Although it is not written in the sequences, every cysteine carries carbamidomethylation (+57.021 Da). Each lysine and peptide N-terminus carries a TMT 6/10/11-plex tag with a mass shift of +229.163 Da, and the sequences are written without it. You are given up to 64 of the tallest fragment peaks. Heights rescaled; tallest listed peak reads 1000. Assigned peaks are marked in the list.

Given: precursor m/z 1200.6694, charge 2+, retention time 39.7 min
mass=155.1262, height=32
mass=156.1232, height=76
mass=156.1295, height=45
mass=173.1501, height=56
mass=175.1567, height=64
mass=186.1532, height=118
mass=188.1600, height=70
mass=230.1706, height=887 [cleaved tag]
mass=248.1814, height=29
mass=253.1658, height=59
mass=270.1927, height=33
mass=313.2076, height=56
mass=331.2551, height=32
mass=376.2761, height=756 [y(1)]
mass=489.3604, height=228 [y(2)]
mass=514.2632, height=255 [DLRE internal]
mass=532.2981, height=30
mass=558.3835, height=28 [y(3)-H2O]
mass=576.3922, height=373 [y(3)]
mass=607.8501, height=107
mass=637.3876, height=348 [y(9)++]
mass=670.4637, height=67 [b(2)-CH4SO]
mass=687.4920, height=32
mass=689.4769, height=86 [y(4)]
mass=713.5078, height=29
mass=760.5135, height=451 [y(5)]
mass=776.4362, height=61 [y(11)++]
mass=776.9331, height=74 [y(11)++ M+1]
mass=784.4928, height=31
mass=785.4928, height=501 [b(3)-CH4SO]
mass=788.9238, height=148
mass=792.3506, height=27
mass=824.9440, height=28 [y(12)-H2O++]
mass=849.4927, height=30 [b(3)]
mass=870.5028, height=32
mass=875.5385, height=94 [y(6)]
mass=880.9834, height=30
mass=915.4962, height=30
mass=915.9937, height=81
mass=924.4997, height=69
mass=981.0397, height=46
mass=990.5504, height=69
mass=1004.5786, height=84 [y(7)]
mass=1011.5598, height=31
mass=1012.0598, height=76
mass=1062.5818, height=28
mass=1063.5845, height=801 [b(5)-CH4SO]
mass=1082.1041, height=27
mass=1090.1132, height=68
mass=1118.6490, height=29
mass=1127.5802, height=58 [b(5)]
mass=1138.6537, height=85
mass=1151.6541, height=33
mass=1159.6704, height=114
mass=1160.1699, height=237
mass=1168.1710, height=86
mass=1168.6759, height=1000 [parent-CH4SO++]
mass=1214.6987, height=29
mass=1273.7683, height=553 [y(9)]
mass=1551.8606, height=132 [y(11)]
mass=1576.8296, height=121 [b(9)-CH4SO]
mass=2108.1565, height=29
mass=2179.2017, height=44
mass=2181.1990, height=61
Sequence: M[Oxidation]KDYDLREDAISIK
Estimated confidence: good, 90%
Mass error: -4.0 ppm; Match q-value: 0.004; Source protein: Nebulin (Neb, A0A571BF58); Order not shown by the fragments: M1-D3, Y4-D5, L6-R7

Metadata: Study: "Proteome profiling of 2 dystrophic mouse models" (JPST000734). The analysed material came from Mus musculus. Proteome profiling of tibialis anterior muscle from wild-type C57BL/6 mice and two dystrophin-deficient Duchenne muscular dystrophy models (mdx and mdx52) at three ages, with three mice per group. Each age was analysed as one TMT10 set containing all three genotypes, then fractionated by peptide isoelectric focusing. Sample details: strain: C57BL/6 background; material: tibialis anterior muscle; health: mixed: healthy and Duchenne muscular dystrophy models; time: 16 weeks of age; multiplexed genotypes: wild type, mdx, mdx52 (3 mice each); fraction: IEF fraction 64. The protease used was trypsin. Precursors were fragmented using HCD; instrument: Q Exactive.